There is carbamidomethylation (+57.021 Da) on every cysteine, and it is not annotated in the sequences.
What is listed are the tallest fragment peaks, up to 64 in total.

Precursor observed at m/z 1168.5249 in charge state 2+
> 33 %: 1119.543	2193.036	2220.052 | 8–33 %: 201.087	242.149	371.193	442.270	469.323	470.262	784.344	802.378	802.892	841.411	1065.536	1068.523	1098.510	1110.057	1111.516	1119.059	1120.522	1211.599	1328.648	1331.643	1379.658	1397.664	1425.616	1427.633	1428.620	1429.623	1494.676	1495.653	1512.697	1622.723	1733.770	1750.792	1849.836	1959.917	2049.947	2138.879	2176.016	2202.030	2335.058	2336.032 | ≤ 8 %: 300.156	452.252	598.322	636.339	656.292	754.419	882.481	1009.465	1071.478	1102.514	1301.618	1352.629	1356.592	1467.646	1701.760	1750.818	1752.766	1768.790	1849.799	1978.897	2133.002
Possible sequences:
1) GLAEVQQDGEAEEGATS(+79.97)DGEK(+4.03)K(+4.03) - moderate, 70%
2) GLAEVQQDGEAEEGAT(+79.97)SDGEK(+4.03)K(+4.03) - very low, 25%
The doubt is over which residue is modified.
Protein: A-kinase anchor protein 12 (AKAP12, Q02952) | Organism: Homo sapiens
Peak labels, taking the likeliest candidate: 1119.543 [parent-H3PO4 2+] | 1397.664 [y14-H3PO4] | 2336.032 [parent] | 371.193 [b4] | 1512.697 [y15-H3PO4] | 469.323 [y4] | 1495.653 [y14] | 470.262 [b5] | 242.149 [b3] | 442.270 [a5] | 1211.599 [y12-H3PO4] | 841.411 [b8] | 1098.510 [b11] | 754.419 [y7-H3PO4] | 882.481 [y9-H3PO4] | 1768.790 [y17-H3PO4] | 1356.592 [b13] | 1009.465 [b10-H2O] | 452.252 [b5-H2O] | 300.156 [int. AEV] | 598.322 [b6]

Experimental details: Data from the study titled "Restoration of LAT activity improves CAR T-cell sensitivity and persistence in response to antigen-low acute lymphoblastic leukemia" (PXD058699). Taxonomy: Homo sapiens. Protein cleavage by trypsin. Mass spectrometer used: Q Exactive HF-X. Processing: isotope clusters collapsed and converted to charge 1; other peaks left as measured.